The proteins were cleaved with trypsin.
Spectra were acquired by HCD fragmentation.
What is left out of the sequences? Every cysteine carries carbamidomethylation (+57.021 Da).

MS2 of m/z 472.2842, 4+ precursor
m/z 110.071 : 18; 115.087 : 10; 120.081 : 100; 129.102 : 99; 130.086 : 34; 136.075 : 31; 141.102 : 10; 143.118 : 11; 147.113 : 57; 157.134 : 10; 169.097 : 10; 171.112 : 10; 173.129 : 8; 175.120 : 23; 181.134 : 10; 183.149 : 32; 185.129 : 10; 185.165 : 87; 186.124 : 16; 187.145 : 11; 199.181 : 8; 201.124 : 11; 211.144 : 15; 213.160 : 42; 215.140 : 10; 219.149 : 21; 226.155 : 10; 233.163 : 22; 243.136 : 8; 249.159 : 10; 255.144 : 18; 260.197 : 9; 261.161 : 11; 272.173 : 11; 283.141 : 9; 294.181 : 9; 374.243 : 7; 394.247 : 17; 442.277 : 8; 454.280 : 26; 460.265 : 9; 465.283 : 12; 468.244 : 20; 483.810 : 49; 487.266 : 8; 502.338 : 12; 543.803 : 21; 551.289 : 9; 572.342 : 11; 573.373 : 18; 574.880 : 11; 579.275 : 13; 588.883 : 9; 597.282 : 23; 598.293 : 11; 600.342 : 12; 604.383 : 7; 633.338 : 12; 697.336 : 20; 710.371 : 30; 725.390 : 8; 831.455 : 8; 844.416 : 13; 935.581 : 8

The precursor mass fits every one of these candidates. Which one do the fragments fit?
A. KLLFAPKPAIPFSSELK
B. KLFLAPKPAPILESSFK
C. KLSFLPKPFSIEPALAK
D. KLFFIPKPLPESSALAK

Result: B, KLFLAPKPAPILESSFK.

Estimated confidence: 0.99
Marked peaks:
m/z 120.08: Imm-F
m/z 129.10: y1-H2O
m/z 130.09: y1-NH3
m/z 147.11: y1
m/z 186.12: b3-H2O^2
m/z 294.18: y2
m/z 374.24: LFL internal
m/z 394.25: APKP internal
m/z 468.24: y4
m/z 483.81: b9^2
m/z 487.27: y9-H2O^2
m/z 502.34: b4
m/z 573.37: b5
m/z 579.28: y5-H2O
m/z 588.88: b11^2
m/z 597.28: y5
m/z 600.34: y11-NH3^2
m/z 604.38: PKPAPI internal
m/z 710.37: y6